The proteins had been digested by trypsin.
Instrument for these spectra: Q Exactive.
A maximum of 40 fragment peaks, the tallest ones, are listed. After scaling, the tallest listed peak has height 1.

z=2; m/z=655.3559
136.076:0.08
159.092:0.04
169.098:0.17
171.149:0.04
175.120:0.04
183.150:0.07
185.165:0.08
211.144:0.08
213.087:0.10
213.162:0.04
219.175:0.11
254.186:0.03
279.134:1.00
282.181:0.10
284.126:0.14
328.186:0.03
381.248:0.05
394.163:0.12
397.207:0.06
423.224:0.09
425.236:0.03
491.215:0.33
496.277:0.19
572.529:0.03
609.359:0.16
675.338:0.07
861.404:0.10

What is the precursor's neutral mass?
Taking the proton mass 1.00728 off the m/z and then multiplying by 2 gives 1308.697 Da.

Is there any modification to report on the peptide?
Nope.

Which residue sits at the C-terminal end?
Y, tyrosine.

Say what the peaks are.
279.134 → y2
491.215 → y4
496.277 → b5
169.098 → int(PA)
609.359 → b6
284.126 → int(DPA)
394.163 → y3
213.087 → int(DP)
282.181 → int(PAI)
423.224 → int(PIPD)
185.165 → a2
211.144 → int(IP)
136.076 → imm(Y)
183.150 → int(IP-CO)
397.207 → int(LDPA)
213.162 → b2
425.236 → b4
328.186 → b3

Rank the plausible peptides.
VLDPAIPIPDPY 0.99

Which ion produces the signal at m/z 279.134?
The ion at m/z 279.134 is y2, corresponding to the last 2 residues (PY), charge 1+.

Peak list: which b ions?
b2, b3, b4, b5 and b6.